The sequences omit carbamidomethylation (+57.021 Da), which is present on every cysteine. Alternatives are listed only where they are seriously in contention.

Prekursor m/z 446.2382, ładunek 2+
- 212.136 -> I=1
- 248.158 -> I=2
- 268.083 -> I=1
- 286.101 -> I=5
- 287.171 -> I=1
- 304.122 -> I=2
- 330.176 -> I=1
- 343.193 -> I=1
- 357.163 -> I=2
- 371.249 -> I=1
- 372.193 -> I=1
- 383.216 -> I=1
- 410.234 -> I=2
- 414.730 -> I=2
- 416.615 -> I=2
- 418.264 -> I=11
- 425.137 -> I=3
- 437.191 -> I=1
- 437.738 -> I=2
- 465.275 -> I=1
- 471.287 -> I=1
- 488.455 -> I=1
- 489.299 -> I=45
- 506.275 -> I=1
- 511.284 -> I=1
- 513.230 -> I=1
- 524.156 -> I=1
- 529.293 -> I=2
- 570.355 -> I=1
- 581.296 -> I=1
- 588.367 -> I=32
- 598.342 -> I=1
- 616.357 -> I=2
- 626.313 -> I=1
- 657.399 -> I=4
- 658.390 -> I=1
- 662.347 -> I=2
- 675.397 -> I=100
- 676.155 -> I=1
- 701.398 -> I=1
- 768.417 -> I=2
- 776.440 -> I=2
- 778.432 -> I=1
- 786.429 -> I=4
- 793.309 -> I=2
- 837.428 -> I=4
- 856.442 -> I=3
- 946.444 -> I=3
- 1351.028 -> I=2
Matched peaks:
mz,ion
675.397,y(7)
489.299,y(5)
588.367,y(6)
418.264,y(4)
286.101,b(3)-H2O
248.158,y(2)
776.440,y(8)
343.193,int(AGLT)
570.355,y(6)-H2O
626.313,b(7)-H2O
471.287,y(5)-H2O
513.230,b(6)-H2O
ID: DTSVAGLTK
Confidence: very strong, 99%
Not ruled out: n/a
Modifications: none | Intensity explained: 75% | Protein's organism: Periconia digitata

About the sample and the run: Sampled organism(s): Periconia digitata. Recorded for this sample: strain: Y3 (CNCM I-4278); material: mycelium. Enzyme: trypsin. Source instrument: timsTOF Pro.